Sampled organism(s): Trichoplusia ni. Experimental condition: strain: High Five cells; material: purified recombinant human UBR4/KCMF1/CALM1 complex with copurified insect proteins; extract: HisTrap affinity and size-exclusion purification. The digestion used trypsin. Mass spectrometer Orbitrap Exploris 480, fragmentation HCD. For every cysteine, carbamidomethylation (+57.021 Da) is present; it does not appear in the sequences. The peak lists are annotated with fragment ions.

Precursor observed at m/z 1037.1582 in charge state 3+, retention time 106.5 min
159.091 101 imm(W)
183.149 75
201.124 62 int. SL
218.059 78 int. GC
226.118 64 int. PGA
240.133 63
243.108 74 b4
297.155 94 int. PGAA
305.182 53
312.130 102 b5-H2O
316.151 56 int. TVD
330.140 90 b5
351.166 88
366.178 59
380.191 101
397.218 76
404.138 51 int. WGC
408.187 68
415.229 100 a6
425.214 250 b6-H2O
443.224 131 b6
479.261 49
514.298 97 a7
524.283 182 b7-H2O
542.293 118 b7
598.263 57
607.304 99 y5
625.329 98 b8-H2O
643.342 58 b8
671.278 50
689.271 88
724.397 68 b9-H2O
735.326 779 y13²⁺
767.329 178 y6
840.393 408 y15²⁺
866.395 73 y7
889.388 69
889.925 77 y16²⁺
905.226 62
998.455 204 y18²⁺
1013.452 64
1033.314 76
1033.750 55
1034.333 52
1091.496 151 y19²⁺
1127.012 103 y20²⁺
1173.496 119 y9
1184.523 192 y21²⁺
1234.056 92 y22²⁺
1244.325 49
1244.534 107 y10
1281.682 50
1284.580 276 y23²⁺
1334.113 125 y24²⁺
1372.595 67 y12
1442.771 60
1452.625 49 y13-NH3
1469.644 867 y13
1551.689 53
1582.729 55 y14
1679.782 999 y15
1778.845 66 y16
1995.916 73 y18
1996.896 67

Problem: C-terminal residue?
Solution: Residue: lysine (K).

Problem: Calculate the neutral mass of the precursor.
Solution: The value is 3108.453 Da, the product of (m/z − 1.00728) and 3.

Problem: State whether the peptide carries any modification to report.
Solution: No reportable modification.

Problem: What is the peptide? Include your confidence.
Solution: GGAGSLVTVDAWGCVPLPGAACFVCGRSCK 99%

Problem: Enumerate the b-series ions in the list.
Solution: b4, b5, b6, b7 and b8.

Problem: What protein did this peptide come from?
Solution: PHD finger protein 12 (LOC113503121, A0A7E5WKU5), residues 197 to 226.

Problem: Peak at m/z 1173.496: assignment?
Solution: m/z 1173.496 represents y9, namely the last 9 residues (CFVCGRSCK), charge 1+.